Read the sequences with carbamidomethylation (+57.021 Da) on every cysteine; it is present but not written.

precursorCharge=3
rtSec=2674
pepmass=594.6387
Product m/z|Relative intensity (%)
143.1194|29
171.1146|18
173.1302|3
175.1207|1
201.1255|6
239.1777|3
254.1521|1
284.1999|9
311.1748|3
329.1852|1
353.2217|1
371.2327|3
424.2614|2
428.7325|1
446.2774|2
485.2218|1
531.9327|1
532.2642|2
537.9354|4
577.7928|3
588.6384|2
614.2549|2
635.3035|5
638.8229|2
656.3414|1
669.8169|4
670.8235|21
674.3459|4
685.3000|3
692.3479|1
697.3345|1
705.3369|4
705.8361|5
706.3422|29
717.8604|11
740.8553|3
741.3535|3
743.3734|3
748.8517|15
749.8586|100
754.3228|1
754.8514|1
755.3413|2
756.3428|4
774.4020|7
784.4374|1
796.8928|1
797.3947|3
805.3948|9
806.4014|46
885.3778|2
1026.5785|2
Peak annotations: y1 +R (175.1207); y3 +M(ox)Y (485.2218); y5 +AE (685.3000); y6 +A (756.3428); y7 +E (885.3778); y9(2+) +RL (577.7928); y10(2+) +D (635.3035); y11(2+) +A (670.8235); y12(2+) +A (706.3422); y13(2+) +S (749.8586); y14(2+) +I (806.4014); y14(3+) (537.9354); b2 +GI (171.1146); b3 +I (284.1999); b4 +S (371.2327); b8 (784.4374); y6-CH4SO (692.3479); y11-CH4SO(2+) (638.8229); y12-CH4SO(2+) (674.3459); y12-H2O(2+) (697.3345); y13-CH4SO(2+) (717.8604); y13-H2O(2+) (740.8553); y14-CH4SO(2+) (774.4020); y14-H2O(2+) (797.3947); b4-H2O (353.2217); b5-H2O (424.2614); a2 (143.1194); parent-H2O(3+) (588.6384); IS-CO internal (173.1302); IS internal (201.1255); y13-H2O(2+)+i (741.3535)
Proposed peptides:
#1 GIISAADRLEAAEM(ox)YR, probability 99%
Calculated monoisotopic mass: 1780.8778 Da; Precursor error: +9.2 ppm; Matched intensity: 83%; Bonds covered: 12 of 15; Protein's organism: Homo sapiens

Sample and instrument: The sample under study is from Homo sapiens. Peptides were produced with trypsin as the protease. Fragmentation by HCD.